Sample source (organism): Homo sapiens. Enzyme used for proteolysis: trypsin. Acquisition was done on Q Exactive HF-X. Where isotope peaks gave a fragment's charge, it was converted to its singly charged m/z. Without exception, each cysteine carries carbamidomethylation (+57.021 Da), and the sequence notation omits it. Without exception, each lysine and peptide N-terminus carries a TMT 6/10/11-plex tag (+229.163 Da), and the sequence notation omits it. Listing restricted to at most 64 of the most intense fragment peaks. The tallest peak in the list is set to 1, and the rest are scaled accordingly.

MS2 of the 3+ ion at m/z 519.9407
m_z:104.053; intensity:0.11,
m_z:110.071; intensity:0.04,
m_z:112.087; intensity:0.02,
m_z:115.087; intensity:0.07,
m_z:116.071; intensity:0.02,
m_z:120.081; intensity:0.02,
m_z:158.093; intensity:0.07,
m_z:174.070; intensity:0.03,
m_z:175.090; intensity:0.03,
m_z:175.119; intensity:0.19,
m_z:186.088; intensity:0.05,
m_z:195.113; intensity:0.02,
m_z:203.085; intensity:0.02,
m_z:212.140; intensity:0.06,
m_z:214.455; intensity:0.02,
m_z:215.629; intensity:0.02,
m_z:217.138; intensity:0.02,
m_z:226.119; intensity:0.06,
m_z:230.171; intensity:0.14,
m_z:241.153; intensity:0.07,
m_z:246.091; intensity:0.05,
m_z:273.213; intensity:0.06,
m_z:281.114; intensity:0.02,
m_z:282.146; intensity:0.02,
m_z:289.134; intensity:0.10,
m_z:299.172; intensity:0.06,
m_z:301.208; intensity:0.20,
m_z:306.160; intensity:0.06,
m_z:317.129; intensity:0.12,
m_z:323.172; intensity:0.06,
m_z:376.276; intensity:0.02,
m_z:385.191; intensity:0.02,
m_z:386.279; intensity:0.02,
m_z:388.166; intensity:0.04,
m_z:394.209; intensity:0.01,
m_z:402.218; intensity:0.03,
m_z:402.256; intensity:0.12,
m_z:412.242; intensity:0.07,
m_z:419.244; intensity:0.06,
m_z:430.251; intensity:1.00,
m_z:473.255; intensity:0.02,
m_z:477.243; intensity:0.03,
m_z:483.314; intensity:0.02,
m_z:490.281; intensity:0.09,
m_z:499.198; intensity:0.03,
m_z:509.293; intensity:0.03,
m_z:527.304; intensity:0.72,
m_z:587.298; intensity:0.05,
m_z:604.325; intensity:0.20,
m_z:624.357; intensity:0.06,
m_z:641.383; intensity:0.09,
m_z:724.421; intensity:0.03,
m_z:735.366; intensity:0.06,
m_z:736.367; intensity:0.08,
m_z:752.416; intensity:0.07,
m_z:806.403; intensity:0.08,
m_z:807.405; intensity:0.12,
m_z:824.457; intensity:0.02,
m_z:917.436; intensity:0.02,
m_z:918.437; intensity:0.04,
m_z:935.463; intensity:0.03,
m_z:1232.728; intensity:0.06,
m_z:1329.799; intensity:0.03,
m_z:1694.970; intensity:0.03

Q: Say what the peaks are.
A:
y_1	175.119
y_2	306.160
y_3	419.244
y_4	490.281
y_5	604.325
y_6	735.366
y_7	806.403
b_1	301.208
b_2	430.251
b_3	527.304
b_4	624.357
b_5	752.416
y_1-NH3	158.093
y_2-NH3	289.134
y_3-NH3	402.218
y_4-NH3	473.255
y_5-NH3	587.298
y_8-NH3	917.436
b_2-H2O	412.242
b_3-H2O	509.293
a_1	273.213
a_2	402.256
a_5	724.421
AM-CO internal	175.090
NA internal	186.088
PP internal	195.113
AM internal	203.085
PQ internal	226.119
MN internal	246.091
NAL internal	299.172
AMN internal	317.129
PPQ internal	323.172
AMNA internal	388.166
PPQA internal	394.209
immonium M	104.053
immonium R-NH3	112.087
whole tag	230.171

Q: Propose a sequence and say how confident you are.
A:
  AEPPQAMNALMR 99%

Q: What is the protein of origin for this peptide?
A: Interleukin enhancer-binding factor 3 (ILF3, Q12906), residues 397 to 408.